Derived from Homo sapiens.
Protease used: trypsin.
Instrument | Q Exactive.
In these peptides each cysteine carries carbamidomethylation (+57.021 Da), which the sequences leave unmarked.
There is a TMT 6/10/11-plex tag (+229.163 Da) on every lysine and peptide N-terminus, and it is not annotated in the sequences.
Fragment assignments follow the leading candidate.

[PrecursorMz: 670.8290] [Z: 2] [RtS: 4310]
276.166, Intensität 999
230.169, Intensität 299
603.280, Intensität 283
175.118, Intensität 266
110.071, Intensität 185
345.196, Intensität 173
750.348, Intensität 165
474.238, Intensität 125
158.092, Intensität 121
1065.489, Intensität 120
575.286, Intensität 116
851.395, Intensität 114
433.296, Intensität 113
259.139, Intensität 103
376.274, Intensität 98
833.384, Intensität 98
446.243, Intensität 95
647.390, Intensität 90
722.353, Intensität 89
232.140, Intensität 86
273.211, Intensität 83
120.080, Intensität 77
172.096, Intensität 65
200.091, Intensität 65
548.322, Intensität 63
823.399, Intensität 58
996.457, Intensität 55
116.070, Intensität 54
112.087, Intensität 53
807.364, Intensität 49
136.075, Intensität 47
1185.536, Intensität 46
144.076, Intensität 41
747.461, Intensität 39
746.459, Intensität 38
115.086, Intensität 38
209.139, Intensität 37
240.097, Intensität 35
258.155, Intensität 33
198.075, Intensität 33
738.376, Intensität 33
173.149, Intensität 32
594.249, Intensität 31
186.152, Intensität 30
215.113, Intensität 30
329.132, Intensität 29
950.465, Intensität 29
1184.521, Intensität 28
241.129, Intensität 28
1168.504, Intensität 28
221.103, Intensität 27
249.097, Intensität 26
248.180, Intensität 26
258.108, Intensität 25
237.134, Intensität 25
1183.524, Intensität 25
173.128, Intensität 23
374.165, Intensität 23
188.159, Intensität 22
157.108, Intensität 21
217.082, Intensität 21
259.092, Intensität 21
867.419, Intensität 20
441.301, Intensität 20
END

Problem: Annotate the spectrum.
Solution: 112.087 [imm(R-NH3)], 120.080 [imm(F)], 157.108 [y1-H2O], 158.092 [y1-NH3], 175.118 [y1], 217.082 [internal DT], 230.169 [tag ion], 258.155 [y2-H2O], 259.092 [internal Q[Deamidated]E], 259.139 [y2-NH3], 276.166 [y2], 345.196 [b1], 374.165 [y3-NH3], 446.243 [a2], 474.238 [b2], 575.286 [a3], 603.280 [b3], 722.353 [a4], 738.376 [y6], 750.348 [b4], 823.399 [a5], 833.384 [b5-H2O], 851.395 [b5], 867.419 [y7], 950.465 [b6], 996.457 [y8], 1065.489 [b7]

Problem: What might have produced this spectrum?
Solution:
1. DQ[Deamidated]EFTVDTR - 0.99